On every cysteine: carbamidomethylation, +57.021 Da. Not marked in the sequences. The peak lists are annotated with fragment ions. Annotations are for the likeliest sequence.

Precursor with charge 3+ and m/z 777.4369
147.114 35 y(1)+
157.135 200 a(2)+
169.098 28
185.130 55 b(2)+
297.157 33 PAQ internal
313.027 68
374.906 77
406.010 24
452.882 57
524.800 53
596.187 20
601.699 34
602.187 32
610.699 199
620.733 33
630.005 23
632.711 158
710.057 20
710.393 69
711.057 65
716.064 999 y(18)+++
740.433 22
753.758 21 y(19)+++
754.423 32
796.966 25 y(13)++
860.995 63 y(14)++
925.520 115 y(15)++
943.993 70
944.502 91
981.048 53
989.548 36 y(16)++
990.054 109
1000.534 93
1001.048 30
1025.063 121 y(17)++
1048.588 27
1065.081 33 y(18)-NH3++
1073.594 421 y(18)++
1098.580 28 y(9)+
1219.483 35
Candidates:
1. ALPAQEQLRPKPQLEQENIK - 0.90
Modifications: none
Elemental formula: C102H172N30O32
Precursor error: +5.8 ppm
Share of listed intensity explained: 59%
Taxon: Homo sapiens
Neutral mass: 2329.289 Da

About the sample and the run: Organism(s): Homo sapiens. Fragmented using HCD.